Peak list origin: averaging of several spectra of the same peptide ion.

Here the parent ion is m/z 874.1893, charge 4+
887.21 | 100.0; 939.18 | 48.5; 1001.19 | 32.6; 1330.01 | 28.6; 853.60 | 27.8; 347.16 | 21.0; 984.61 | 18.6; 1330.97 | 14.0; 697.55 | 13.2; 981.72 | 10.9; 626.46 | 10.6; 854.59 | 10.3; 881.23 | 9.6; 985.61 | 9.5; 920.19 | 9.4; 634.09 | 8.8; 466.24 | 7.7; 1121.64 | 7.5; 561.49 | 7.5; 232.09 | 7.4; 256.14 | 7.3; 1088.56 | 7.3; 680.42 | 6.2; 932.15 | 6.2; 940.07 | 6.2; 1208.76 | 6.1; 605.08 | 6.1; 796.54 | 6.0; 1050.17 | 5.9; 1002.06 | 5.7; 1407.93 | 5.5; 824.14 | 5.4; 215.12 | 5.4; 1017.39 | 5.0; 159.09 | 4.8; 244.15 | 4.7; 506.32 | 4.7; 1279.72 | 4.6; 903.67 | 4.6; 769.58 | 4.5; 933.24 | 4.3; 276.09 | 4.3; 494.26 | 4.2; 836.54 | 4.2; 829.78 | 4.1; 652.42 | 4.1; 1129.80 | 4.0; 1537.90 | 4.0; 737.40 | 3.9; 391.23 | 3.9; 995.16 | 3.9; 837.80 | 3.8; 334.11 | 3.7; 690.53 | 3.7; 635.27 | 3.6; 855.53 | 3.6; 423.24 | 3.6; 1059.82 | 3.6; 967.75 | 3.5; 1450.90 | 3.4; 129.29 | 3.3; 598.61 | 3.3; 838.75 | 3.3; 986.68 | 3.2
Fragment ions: 159.09 immonium W, 232.09 b2, 347.16 b3, 466.24 a4, 494.26 b4, 605.08 y12(2+), 626.46 y6, 697.55 y7, 737.40 b6, 796.54 y8, 853.60 y9, 854.59 y9 iso1, 881.23 b24(3+) or y26-18(3+), 887.21 y26(3+), 920.19 y27(3+), 939.18 y28(3+), 984.61 y10, 985.61 y10 iso1, 1001.19 y29(3+), 1129.80 y22(2+), 1208.76 y12, 1279.72 y13, 1330.01 y26(2+), 1407.93 y28(2+)
Suggested sequence: AC(+57.02)DFWGVPSTDVLRPTVEAIASHMGVAPSGIPR (0.99)
Molecular formula: C154H241N43O46S2; Monoisotopic mass: 3492.7282 Da; Bonds covered: 14 of 32; Order taken from the database: A1-C2, P8-D11, V12-I20, S22-H23, P28-R33

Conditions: This sample is of Zea mays origin. Fragmentation: HCD. Expect fragment mass errors of up to 0.5 m/z.